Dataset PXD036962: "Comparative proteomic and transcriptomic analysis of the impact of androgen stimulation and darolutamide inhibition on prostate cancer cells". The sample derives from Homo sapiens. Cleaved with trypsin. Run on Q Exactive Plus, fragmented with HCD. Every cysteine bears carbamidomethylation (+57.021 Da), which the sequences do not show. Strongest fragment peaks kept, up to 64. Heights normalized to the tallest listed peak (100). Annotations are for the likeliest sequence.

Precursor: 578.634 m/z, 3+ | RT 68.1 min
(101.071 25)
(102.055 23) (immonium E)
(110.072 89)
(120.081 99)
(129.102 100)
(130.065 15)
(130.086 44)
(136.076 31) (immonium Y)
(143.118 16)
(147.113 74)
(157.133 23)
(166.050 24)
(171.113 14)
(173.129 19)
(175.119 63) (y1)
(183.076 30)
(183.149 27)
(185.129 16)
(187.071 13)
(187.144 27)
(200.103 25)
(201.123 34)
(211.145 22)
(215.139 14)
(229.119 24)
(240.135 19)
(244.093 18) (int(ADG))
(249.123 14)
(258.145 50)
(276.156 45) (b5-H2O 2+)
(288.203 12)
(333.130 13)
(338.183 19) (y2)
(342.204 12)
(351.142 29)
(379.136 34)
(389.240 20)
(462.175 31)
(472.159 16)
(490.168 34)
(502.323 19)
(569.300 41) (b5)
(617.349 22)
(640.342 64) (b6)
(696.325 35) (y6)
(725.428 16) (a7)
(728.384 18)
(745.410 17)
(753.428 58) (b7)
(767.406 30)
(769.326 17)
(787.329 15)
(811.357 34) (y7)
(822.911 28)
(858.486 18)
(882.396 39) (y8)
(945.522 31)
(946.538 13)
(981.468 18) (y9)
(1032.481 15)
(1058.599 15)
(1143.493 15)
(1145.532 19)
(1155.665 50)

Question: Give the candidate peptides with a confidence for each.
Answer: RSPLDAIVADGTAEYR - confident

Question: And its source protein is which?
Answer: Phospholipid-transporting ATPase IC (ATP8B1, O43520), residues 1231 to 1246.

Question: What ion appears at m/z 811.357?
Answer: The peak at m/z 811.357 is assigned to y7, which represents the last 7 residues (DGTAEYR), charge 1+.

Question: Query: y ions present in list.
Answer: y1, y2, y6, y7, y8 and y9.